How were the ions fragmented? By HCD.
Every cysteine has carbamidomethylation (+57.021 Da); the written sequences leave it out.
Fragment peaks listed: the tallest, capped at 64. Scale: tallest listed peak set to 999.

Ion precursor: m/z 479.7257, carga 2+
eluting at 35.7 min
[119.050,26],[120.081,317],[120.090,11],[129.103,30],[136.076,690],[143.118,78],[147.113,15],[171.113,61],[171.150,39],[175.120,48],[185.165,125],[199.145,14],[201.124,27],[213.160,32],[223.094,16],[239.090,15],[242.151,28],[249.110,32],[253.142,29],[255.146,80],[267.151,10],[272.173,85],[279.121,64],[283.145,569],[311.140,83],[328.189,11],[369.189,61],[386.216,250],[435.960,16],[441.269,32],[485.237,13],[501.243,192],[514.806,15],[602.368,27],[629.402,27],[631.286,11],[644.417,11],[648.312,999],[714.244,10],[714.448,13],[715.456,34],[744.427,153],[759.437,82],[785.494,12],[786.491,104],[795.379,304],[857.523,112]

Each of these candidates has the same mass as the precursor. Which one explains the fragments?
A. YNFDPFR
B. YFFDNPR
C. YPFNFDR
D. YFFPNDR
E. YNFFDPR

The answer is B. Matched b and y ion counts: 2 for A, 7 for B, 2 for C, 5 for D and 3 for E.

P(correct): 99%
Peak assignments: 120.081 (imm(F)), 136.076 (imm(Y)), 175.120 (y1), 255.146 (y2-NH3), 272.173 (y2), 283.145 (a2), 311.140 (b2), 369.189 (y3-NH3), 386.216 (y3), 501.243 (y4), 631.286 (y5-NH3), 648.312 (y5), 795.379 (y6)